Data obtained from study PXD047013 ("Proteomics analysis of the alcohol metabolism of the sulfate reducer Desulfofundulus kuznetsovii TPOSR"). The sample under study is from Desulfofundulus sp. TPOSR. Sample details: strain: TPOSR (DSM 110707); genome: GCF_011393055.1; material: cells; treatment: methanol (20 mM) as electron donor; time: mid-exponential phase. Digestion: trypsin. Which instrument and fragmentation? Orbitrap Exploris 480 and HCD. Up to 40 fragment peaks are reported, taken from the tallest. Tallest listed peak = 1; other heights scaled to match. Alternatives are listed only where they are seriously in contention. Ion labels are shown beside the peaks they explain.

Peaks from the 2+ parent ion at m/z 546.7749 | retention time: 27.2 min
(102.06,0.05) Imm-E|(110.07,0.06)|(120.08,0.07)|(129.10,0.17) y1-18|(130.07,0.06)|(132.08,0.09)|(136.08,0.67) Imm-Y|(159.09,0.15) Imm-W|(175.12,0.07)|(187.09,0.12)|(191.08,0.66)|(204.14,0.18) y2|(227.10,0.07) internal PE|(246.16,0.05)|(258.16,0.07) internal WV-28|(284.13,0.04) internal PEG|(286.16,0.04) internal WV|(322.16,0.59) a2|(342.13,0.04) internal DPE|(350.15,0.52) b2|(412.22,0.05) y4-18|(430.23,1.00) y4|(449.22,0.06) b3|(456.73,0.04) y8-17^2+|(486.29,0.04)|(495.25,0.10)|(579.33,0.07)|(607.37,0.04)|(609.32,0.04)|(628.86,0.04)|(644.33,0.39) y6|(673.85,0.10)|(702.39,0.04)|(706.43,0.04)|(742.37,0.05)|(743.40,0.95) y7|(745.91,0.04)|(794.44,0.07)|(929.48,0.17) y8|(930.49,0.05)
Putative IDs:
  YWVVDPEGK | almost certain
Modifications: none; Matched intensity: 74%; Precursor neutral mass: 1091.535 Da; Peptide ends: one end was not made by the enzyme